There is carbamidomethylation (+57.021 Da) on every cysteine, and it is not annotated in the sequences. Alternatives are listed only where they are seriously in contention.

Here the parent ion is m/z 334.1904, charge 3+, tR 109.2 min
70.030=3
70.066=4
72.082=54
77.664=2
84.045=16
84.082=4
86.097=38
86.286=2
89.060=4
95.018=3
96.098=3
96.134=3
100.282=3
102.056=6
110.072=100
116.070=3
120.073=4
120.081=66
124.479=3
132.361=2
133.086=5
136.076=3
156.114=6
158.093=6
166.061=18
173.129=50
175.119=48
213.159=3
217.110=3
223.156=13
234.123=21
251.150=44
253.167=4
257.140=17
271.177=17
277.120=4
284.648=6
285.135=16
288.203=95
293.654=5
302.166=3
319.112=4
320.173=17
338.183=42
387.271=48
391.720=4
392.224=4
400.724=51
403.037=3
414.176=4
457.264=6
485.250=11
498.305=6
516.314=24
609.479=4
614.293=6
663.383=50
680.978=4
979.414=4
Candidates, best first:
- SLHFEVLR 99%
Modifications: none; Chemical formula: C46H73N13O12; Theoretical neutral mass: 999.5502 Da; Share of listed intensity explained: 88%; Bond coverage: 7 of 7; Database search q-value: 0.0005; Protein: Heat-inducible transcription repressor HrcA (hrcA, A0ABD4B565); Residues: 96-103; Species: Helicobacter pylori; Observed mass: 999.549 Da
Identified fragments: immonium V at 72.082; immonium E-H2O at 84.045; immonium L/I at 86.097; immonium E at 102.056; immonium H at 110.072; immonium F at 120.081; y1-NH3 at 158.093; a2 at 173.129; y1 at 175.119; int. VL at 213.159; int. LH-CO at 223.156; b4-H2O 2+ at 234.123; int. LH at 251.150; int. HF-CO at 257.140; y2-NH3 at 271.177; int. FE at 277.120; int. HF at 285.135; y2 at 288.203; b3-H2O at 320.173; b3 at 338.183; y3 at 387.271; y6-H2O 2+ at 391.720; y6 2+ at 400.724; int. HFE at 414.176; y7 2+ at 457.264; b4 at 485.250; y4-H2O at 498.305; y4 at 516.314; b5 at 614.293; y5 at 663.383

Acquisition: Digestion of the proteins employed trypsin.